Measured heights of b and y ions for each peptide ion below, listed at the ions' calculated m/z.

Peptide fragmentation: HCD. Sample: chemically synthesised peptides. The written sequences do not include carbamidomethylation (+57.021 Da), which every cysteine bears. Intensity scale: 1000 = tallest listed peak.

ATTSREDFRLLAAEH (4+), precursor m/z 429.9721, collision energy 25
    (156.077 134) (y1)
    (173.092 85) (b2)
    (285.119 5) (y2)
    (356.156 7) (y3)
    (427.194 11) (y4)
    (452.905 5) (y11+++)
    (478.769 431) (y8++)
    (481.916 100) (y12+++)
    (515.599 1000) (y13+++)
    (536.283 8) (y9++)
    (549.281 516) (y14+++)
    (600.804 5) (y10++)
    (645.844 4) (b11++)
    (653.362 4) (y6)
    (681.362 18) (b12++)
    (716.881 4) (b13++)

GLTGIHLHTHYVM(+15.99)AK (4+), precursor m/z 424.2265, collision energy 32
    (147.113 398) (y1)
    (171.113 484) (b2)
    (218.150 113) (y2)
    (272.160 61) (b3)
    (290.166 56) (b6++)
    (314.162 56) (y5++)
    (365.185 206) (y3)
    (382.692 277) (y6++)
    (418.213 595) (y10+++)
    (433.215 156) (y7++)
    (455.908 209) (y11+++)
    (464.254 224) (y4)
    (474.915 344) (y12+++)
    (501.745 192) (y8++)
    (508.598 1000) (y13+++)
    (558.287 302) (y9++)
    (579.325 78) (b6)
    (626.816 412) (y10++)
    (627.317 688) (y5)
    (683.358 124) (y11++)
    (711.869 114) (y12++)
    (764.376 94) (y6)
    (865.424 82) (y7)
    (1002.483 81) (y8)
    (1115.567 37) (y9)

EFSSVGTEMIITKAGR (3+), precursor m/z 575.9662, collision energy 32
    (175.119 58) (y1)
    (216.140 8) (y4++)
    (232.140 37) (y2)
    (266.664 12) (y5++)
    (277.118 78) (b2)
    (303.178 102) (y3)
    (323.206 35) (y6++)
    (364.150 15) (b3)
    (379.748 43) (y7++)
    (431.272 90) (y4)
    (445.268 104) (y8++)
    (509.789 111) (y9++)
    (532.320 351) (y5)
    (560.313 134) (y10++)
    (588.824 1000) (y11++)
    (638.358 258) (y12++)
    (645.404 471) (y6)
    (681.874 170) (y13++)
    (725.390 273) (y14++)
    (758.488 251) (y7)
    (798.924 10) (y15++)
    (889.529 171) (y8)
    (1018.571 81) (y9)
    (1119.619 33) (y10)
    (1176.641 98) (y11)

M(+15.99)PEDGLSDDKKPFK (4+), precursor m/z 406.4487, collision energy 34
    (147.113 558) (y1)
    (196.121 91) (y3++)
    (245.095 281) (b2)
    (254.822 35) (y6+++)
    (294.181 369) (y2)
    (322.175 57) (y8+++)
    (324.216 192) (y5++)
    (374.138 166) (b3)
    (381.729 374) (y6++)
    (391.234 1000) (y3)
    (439.243 215) (y7++)
    (482.759 943) (y8++)
    (489.165 233) (b4)
    (519.329 369) (y4)
    (546.186 856) (b5)
    (567.811 28) (y10++)
    (647.424 169) (y5)
    (762.451 130) (y6)
    (877.478 40) (y7)

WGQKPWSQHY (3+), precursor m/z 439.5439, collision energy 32
    (160.074 29) (y2++)
    (182.081 244) (y1)
    (244.108 29) (b2)
    (319.140 732) (y2)
    (372.167 25) (b3)
    (409.185 201) (y6++)
    (435.716 17) (b7++)
    (447.199 57) (y3)
    (473.233 137) (y7++)
    (534.231 460) (y4)
    (565.773 140) (y9++)
    (597.314 20) (b5)
    (720.310 242) (y5)
    (817.363 1000) (y6)
    (870.426 26) (b7)
    (945.458 91) (y7)

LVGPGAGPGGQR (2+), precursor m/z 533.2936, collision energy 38
    (175.119 584) (y1)
    (213.160 236) (b2)
    (398.707 617) (y9++)
    (427.217 284) (y10++)
    (514.273 508) (y5)
    (571.295 1000) (y6)
    (642.332 279) (y7)
    (699.353 735) (y8)
    (796.406 206) (y9)
    (853.427 977) (y10)

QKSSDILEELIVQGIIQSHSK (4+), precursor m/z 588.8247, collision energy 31
    (147.113 122) (y1)
    (234.145 78) (y2)
    (273.630 75) (b5++)
    (330.172 224) (b6++)
    (371.204 91) (y3)
    (386.714 108) (b7++)
    (435.246 132) (y8++)
    (441.598 72) (y12+++)
    (451.235 179) (b8++)
    (458.236 243) (y4)
    (499.275 346) (y9++)
    (515.756 245) (b9++)
    (546.252 260) (b5)
    (548.809 752) (y10++)
    (572.298 98) (b10++)
    (586.294 320) (y5)
    (605.351 521) (y11++)
    (659.336 828) (b6)
    (661.893 453) (y12++)
    (699.378 622) (y6)
    (699.379 622) (y19+++)
    (726.414 394) (y13++)
    (772.420 151) (b7)
    (790.936 629) (y14++)
    (812.462 172) (y7)
    (827.457 96) (b15++)
    (847.478 170) (y15++)
    (869.484 1000) (y8)
    (901.463 100) (b8)
    (997.543 448) (y9)
    (1030.505 172) (b9)
    (1096.611 437) (y10)
    (1143.589 132) (b10)
    (1209.695 116) (y11)

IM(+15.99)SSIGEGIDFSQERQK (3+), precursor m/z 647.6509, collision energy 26
    (147.113 12) (y1)
    (216.140 6) (y3++)
    (261.127 214) (b2)
    (275.171 7) (y2)
    (348.159 41) (b3)
    (388.206 6) (y6++)
    (431.272 20) (y3)
    (435.191 26) (b4)
    (461.741 52) (y7++)
    (519.254 22) (y8++)
    (548.275 14) (b5)
    (560.315 13) (y4)
    (575.796 7) (y9++)
    (604.307 90) (y10++)
    (668.828 27) (y11++)
    (688.374 17) (y5)
    (697.339 280) (y12++)
    (734.339 7) (b7)
    (753.881 111) (y13++)
    (775.406 39) (y6)
    (791.360 13) (b8)
    (797.397 138) (y14++)
    (840.913 1000) (y15++)
    (904.444 8) (b9)
    (914.431 190) (y16++)
    (922.474 55) (y7)
    (1019.471 13) (b10)
    (1037.501 43) (y8)
    (1150.585 3) (y9)
    (1207.607 22) (y10)
    (1393.671 14) (y12)

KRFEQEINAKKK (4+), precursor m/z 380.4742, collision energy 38
    (147.113 430) (y1)
    (275.208 1000) (y2)
    (281.161 279) (b4++)
    (285.203 138) (b2)
    (294.695 98) (y5++)
    (403.303 346) (y3)
    (409.711 232) (b6++)
    (474.340 539) (y4)
    (561.314 555) (b4)
    (588.383 646) (y5)
    (689.373 176) (b5)
    (818.416 336) (b6)